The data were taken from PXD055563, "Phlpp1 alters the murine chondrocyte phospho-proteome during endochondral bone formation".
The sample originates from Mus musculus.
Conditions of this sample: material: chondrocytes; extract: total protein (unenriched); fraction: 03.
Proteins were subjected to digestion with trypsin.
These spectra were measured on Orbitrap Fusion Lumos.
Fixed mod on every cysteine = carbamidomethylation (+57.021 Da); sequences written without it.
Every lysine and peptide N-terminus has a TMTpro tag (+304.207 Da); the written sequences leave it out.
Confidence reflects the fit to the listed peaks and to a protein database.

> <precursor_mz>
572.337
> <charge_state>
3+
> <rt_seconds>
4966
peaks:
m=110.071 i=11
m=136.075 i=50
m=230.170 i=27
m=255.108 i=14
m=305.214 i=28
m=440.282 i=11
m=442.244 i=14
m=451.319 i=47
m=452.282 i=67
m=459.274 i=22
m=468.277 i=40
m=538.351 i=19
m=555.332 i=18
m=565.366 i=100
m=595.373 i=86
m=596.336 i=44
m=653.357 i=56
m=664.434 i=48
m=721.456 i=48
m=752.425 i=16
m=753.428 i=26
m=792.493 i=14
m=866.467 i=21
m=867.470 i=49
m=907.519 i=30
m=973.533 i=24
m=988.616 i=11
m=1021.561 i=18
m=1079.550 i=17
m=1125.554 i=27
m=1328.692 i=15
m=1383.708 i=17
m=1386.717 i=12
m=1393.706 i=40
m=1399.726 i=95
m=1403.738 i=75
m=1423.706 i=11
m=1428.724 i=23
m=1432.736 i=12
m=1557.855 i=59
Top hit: FIVGADNVGSK
Posterior probability: 99%
Modified residues: only the fixed ones
Molecular formula: C65[13C]14H129N15[15N]4O22
Theoretical neutral mass: 1713.9911 Da
Share of listed intensity explained: 37%
Protein's organism: Mus musculus
Observed mass: 1713.989 Da
Peptide ends: one end was not made by the enzyme
Identified fragments: 305.214 [whole tag] | 451.319 [y1] | 452.282 [b1] | 538.351 [y2] | 565.366 [b2] | 595.373 [y3] | 664.434 [b3] | 721.456 [b4] | 792.493 [b5] | 907.519 [b6] | 1021.561 [b7]